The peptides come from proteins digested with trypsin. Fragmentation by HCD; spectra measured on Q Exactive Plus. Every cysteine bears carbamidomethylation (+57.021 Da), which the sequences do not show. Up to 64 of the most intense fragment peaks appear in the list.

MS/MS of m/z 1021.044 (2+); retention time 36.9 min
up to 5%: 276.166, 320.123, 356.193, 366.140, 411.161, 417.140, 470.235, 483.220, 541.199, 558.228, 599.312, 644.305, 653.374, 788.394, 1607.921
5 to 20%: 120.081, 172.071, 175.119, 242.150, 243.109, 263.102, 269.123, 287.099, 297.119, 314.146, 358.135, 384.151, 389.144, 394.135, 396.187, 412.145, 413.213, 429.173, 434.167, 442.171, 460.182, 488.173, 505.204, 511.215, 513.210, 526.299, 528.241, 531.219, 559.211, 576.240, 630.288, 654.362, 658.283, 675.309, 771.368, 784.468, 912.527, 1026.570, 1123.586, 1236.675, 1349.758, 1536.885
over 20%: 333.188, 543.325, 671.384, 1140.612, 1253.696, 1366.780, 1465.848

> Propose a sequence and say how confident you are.
FDGNAAVILNNQLQPIGTR
Posterior probability: 99%
Other contenders: -

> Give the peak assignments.
y1 175.119, y2 276.166, y3 333.188, y5 543.325, y6 671.384, y7 784.468, y8 912.527, y9 1026.570, y10 1140.612, y11 1253.696, y12 1366.780, y13 1465.848, y14 1536.885, y15 1607.921, b2 263.102, b3 320.123, b4 434.167, b5 505.204, b6 576.240, b7 675.309, b8 788.394, y5-NH3 526.299, y6-H2O 653.374, y6-NH3 654.362, y10-NH3 1123.586, y11-NH3 1236.675, y12-NH3 1349.758, b4-NH3 417.140, b5-NH3 488.173, b6-H2O 558.228, b6-NH3 559.211, b7-NH3 658.283, b8-NH3 771.368, int(GN) 172.071, int(QL) 242.150, int(NQ) 243.109, int(DGN) 287.099, int(GNAA) 314.146, int(NQL) 356.193, int(DGNA) 358.135, int(LNNQ) 470.235, imm F 120.081

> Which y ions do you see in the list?
y1, y2, y3, y5, y6, y7, y8, y9, y10, y11, y12, y13, y14 and y15.

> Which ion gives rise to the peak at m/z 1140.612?
That's y10 at m/z 1140.612, in other words the last 10 residues (NNQLQPIGTR), charge 1+.